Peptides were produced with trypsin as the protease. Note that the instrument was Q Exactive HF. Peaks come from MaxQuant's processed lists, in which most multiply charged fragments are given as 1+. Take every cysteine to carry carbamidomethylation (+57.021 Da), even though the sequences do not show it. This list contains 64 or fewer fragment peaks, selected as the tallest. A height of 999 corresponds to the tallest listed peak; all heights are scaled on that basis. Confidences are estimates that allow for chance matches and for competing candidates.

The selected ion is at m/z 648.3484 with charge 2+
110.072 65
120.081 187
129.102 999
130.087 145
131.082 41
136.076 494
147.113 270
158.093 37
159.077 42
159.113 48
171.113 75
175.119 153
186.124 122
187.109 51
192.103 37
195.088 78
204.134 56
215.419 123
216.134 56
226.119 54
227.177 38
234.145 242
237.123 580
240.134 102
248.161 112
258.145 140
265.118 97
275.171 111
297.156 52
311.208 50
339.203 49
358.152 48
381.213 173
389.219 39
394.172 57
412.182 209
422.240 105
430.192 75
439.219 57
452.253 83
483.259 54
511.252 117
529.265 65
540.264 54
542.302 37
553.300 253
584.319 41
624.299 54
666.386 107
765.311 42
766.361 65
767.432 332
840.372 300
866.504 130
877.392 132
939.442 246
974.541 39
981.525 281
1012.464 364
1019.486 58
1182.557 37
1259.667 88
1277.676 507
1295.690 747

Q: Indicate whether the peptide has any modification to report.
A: The answer is no.

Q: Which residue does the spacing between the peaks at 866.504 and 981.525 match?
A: The observed gap, 115.021, agrees with the residue mass of aspartate (D), 115.027.

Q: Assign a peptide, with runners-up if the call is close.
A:
1. EGKDVTITAFSK [98%]

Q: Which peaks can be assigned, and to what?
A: 147.11 (y(1)); 234.15 (y(2)); 381.21 (y(3)); 452.25 (y(4)); 553.30 (y(5)); 666.39 (y(6)); 767.43 (y(7)); 866.50 (y(8)); 981.53 (y(9)); 430.19 (b(4)); 529.27 (b(5)); 129.10 (y(1)-18); 130.09 (y(1)-17); 216.13 (y(2)-18); 297.16 (b(3)-18); 412.18 (b(4)-18); 511.25 (b(5)-18); 159.08 (a(2)); 1295.69 (parent); 120.08 (immonium F)

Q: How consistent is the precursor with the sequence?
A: The calculated m/z is 648.3457, so the error is +4.1 ppm.

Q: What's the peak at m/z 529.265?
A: m/z 529.265 represents b(5), namely the first 5 residues (EGKDV), charge 1+.